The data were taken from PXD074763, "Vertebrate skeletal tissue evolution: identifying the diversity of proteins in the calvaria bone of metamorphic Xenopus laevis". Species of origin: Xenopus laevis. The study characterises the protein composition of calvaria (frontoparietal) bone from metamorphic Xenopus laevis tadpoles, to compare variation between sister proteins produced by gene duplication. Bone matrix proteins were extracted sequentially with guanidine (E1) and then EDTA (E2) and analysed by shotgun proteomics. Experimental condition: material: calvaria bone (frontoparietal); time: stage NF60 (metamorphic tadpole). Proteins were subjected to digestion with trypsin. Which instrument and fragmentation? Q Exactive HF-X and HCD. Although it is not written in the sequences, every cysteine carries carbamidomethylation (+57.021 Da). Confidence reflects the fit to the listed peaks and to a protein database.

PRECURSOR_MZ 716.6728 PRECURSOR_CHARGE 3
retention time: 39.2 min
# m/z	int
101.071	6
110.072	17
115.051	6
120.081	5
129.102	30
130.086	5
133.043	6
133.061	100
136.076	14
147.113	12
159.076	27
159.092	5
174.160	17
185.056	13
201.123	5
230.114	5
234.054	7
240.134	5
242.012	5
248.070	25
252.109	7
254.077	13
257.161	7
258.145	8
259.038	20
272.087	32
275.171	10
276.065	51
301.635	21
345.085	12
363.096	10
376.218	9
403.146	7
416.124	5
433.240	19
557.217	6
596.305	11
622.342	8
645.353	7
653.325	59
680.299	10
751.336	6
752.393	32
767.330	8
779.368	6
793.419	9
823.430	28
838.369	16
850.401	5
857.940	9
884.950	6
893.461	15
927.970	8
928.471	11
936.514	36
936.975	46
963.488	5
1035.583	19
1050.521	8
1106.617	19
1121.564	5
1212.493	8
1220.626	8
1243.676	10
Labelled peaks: imm Q at 101.071; imm H at 110.072; y1-18 at 129.102; y1-17 at 130.086; imm C(cam) at 133.043; imm Y at 136.076; y1 at 147.113; int(SA) at 159.076; int(TQ) at 230.114; a2 at 248.070; int(NH) at 252.109; y2-18 at 257.161; y2-17 at 258.145; y2 at 275.171; b2 at 276.065; b3-18 at 345.085; b3 at 363.096; y3 at 376.218; int(SAED) at 403.146; b4-18 at 416.124; y4 at 433.240; b10(2+) at 557.217; y5 at 596.305; y12(2+) at 622.342; y6 at 653.325; y7 at 752.393; y15(2+) at 793.419; y8 at 823.430; y16(2+) at 857.940; y17-17(2+) at 884.950; y17(2+) at 893.461; y18-18(2+) at 927.970; y18-17(2+) at 928.471; y9 at 936.514; y18(2+) at 936.975; y10 at 1035.583; y11 at 1106.617; b11 at 1212.493; y12 at 1243.676
Match: DCSAEDINHAVLAVGYGTQK
Estimated confidence: 99%
Close rivals: none
Modified residues: only the fixed ones | Precursor mass error: +0.6 ppm | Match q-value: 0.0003 | Order not fixed by the main ion series: D1-C2, D6-N8